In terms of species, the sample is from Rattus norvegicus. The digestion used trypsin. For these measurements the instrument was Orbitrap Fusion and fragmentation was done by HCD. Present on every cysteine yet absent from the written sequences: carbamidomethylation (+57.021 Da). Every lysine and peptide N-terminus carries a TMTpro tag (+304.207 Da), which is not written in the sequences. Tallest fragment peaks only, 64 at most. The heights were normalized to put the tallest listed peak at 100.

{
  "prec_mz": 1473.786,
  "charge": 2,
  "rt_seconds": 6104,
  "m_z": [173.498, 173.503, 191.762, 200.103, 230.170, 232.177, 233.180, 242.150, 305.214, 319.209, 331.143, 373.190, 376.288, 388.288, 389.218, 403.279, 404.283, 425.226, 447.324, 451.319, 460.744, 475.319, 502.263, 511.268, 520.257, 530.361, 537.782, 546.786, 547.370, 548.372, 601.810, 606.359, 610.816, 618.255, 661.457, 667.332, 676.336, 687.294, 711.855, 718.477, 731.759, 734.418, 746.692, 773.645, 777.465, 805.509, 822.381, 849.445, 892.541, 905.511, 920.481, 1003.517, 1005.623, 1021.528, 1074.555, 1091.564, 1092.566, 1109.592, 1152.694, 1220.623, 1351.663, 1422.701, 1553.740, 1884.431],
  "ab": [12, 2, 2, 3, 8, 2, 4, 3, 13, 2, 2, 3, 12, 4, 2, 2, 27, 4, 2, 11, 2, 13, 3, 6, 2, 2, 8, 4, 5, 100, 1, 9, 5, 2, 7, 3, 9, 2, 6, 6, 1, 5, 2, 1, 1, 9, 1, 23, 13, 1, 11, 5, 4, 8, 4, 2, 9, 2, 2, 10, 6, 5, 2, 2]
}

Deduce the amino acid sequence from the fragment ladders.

The 2+ precursor at m/z 1473.786 corresponds to a neutral mass of 2945.557 Da.

y series read C-terminus first; origin at water plus a proton (19.018):
y1 451.319: +432.301 = K(+304.21)
y2 548.372: +97.053 = P
y3 661.457: +113.085 = L/I
y4 718.477: +57.020 = G
y5 805.509: +87.032 = S
y6 892.541: +87.032 = S
y7 1005.623: +113.082 = L/I
y8 1152.694: +147.071 = F
Delta (MH+ - last y): 1793.87 = an unassigned stretch

b ions read from the N-terminal end; the starting point is a proton (1.007):
b1 404.283: +403.276 = V with the terminal +304.21
b2 475.319: +71.036 = A
b3 606.359: +131.040 = M
b4 734.418: +128.059 = Q
b5 849.445: +115.027 = D
b6 920.481: +71.036 = A
b7 1021.528: +101.047 = T
b8 1092.566: +71.038 = A
b9 1220.623: +128.057 = Q
b10 1351.663: +131.040 = M
b11 1422.701: +71.038 = A
b12 1553.740: +131.039 = M

The complement of y 1152.694 lies 241.14 from b 1553.740: a gap (could be L/I + Q, in either order)

These steps get as far as VAMQDATAQMAM(241.14 Da)FLSSGLPK, leaving the gaps open. Mass does not tell L from I, so L stands for either.

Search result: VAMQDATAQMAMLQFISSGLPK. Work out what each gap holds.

LQ accounts for the 241.14 gap (calc. 241.143).
Total: 2945.567 Da calculated, 2945.557 Da from the precursor.

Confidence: 99%
Peak annotations: 200.103 [int(AQ)], 242.150 [int(LQ)], 305.214 [whole tag], 331.143 [int(AMQ)], 373.190 [int(MLQ)], 376.288 [a1], 389.218 [int(LQF)], 404.283 [b1], 447.324 [a2], 451.319 [y1], 475.319 [b2], 520.257 [int(MLQF)], 530.361 [y2-H2O], 548.372 [y2], 606.359 [b3], 661.457 [y3], 718.477 [y4], 734.418 [b4], 805.509 [y5], 849.445 [b5], 892.541 [y6], 920.481 [b6], 1003.517 [b7-H2O], 1005.623 [y7], 1021.528 [b7], 1074.555 [b8-H2O], 1092.566 [b8], 1152.694 [y8], 1220.623 [b9], 1351.663 [b10], 1422.701 [b11], 1553.740 [b12]